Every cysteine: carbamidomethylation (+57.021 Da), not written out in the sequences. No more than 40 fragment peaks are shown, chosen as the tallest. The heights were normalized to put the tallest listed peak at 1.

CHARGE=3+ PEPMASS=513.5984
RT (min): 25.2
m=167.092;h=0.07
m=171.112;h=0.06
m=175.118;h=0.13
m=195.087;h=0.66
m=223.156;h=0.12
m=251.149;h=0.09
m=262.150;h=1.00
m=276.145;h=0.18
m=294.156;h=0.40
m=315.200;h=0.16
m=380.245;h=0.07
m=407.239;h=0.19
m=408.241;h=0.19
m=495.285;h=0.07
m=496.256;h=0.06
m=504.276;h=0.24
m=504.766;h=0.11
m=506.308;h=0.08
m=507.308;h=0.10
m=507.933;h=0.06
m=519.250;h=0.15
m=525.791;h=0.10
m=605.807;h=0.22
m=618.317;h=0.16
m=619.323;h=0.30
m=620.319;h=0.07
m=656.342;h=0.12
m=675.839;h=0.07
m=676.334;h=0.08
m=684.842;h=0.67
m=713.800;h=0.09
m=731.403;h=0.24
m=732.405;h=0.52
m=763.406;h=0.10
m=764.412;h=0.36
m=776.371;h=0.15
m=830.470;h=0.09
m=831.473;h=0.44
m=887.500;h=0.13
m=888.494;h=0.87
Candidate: GLGTCSTRPIHPSR - very strong, 99%
Elemental formula: C63H107N23O20S | Precursor error: -3.2 ppm | Matched intensity: 27% | Backbone bonds with an ion: 6 of 13 | From protein: NIF3-like protein 1 (Nif3l1, G3HUK8) | Position in protein: 173-186 | Neutral mass: 1537.773 Da | Order taken from the database: G1-L2, G3-T4, S6-I10, H11-P12
Explained peaks: 171.112 is b2, 175.118 is y1, 262.150 is y2, 496.256 is y4, 525.791 is y9++, 605.807 is y10++, 675.839 is y12-H2O++, 676.334 is y12-NH3++, 684.842 is y12++
Probable second peptide in the scan: HGVIVAADSR, charge 2, m/z 512.78; its peaks: 195.087 is b2, 294.156 is b3, 407.239 is b4, 506.308 is b5, 519.250 is y5, 618.317 is y6, 731.403 is y7, 763.406 is b8, 830.470 is y8

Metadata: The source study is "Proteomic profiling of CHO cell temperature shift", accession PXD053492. The analysed material came from Cricetulus griseus. Sample details: strain: CHO-K1 (monoclonal antibody producing); material: cells; medium: SFM-II; treatment: 37 °C (no shift). The proteins were cleaved with trypsin. MS2 spectra: HCD, acquired on Orbitrap Eclipse.